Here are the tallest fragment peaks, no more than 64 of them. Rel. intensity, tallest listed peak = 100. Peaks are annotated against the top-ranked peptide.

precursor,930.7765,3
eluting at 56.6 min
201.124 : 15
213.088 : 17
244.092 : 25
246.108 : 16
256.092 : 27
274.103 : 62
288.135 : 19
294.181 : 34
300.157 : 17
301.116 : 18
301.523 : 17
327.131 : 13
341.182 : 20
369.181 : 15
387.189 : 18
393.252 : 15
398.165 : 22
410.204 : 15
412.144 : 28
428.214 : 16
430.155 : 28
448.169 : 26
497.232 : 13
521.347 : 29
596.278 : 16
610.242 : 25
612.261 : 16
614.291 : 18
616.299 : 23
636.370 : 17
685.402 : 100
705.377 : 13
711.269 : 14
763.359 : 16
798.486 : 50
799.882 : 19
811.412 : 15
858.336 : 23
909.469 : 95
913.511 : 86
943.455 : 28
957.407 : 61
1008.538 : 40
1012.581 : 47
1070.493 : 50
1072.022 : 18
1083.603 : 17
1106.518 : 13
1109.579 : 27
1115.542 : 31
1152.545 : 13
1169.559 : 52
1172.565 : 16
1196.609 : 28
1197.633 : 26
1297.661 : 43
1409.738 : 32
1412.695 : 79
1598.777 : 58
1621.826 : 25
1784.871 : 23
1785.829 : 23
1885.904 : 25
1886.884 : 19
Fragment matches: 294.18 y2 +FK, 393.25 y3 +V, 521.35 y4 +K, 636.37 y5 +D, 909.47 y8 +GSE, 1008.54 y9 +V, 1109.58 y10 +T, 1196.61 y11 +S, 1297.66 y12 +T, 1412.70 y13 +D, 1598.78 y14 +W, 799.88 y14++, 1784.87 y15 +W, 1885.90 y16 +T, 943.46 y16++, 1072.02 y19++ +GTV, 1115.54 y20++ +S, 448.17 b5, 244.09 b3-H2O, 301.12 b4-H2O, 430.16 b5-H2O, 246.11 internal-SGT, 256.09 internal-SGE-H2O, 274.10 internal-SGE, 300.16 internal-GEL, 387.19 internal-SGEL
Proposed sequence: SSSGELSGTVTWWDTSTVGSEDKVFK (prob. 99%)
Monoisotopic mass: 2789.3032 Da
Mass error: +1.6 ppm
Share of listed intensity explained: 45%
Bond coverage: 16 of 25
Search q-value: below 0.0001
Precursor neutral mass: 2789.308 Da
Residues the ladder does not order: S1-E5, G8-V10, G19-E21, F25-K26

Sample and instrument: Organism of origin: Streptomyces peucetius subsp. caesius. Proteolysis: trypsin. MS2 spectra: HCD, acquired on Q Exactive HF.